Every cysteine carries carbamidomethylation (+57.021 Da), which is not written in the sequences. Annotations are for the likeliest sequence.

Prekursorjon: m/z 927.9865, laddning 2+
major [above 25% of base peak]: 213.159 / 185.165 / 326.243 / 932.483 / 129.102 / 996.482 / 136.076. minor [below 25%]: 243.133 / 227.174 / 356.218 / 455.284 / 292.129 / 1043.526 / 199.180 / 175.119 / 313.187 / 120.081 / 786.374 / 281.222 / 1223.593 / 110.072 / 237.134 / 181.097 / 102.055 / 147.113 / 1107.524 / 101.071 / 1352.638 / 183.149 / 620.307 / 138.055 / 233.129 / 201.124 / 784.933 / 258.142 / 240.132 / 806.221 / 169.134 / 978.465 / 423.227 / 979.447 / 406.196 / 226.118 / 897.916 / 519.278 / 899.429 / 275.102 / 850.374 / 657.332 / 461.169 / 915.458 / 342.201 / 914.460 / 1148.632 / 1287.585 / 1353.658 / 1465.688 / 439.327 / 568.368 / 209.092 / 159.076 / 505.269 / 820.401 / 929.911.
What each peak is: 213.16 (b(2)), 185.17 (a(2)), 326.24 (b(3)), 932.48 (y(8)-64), 129.10 (y(1)-18), 996.48 (y(8)), 136.08 (immonium Y), 243.13 (internal LE), 227.17 (internal IL), 356.22 (internal ILE), 455.28 (internal VILE), 292.13 (internal YQ), 199.18 (internal IL-28), 313.19 (internal PSK), 120.08 (immonium F), 102.06 (immonium E), 147.11 (y(1)), 1107.52 (y(9)-17), 101.07 (immonium Q), 1352.64 (y(11)-64), 258.14 (y(2)-18), 978.47 (y(8)-18), 423.23 (y(3)), 979.45 (y(8)-17), 406.20 (y(3)-17), 226.12 (internal QP), 519.28 (internal ILEY), 899.43 (y(7)), 439.33 (b(4)), 568.37 (b(5))
Call: IVILEYQPSKNM[+15.9949]FEK
P(correct): 99%
Calculated monoisotopic mass: 1853.9597 Da
Matched intensity: 73%
From protein: Splicing factor 3B subunit 3 (SF3B3, Q15393)
Residues: 87-101
Protein's organism: Homo sapiens
Stretches of unproven order: I1-V2, Y6-Q7, S9-M12, F13-E14

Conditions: The sample comes from Homo sapiens. Proteolysis: trypsin. Peptide fragmentation: HCD.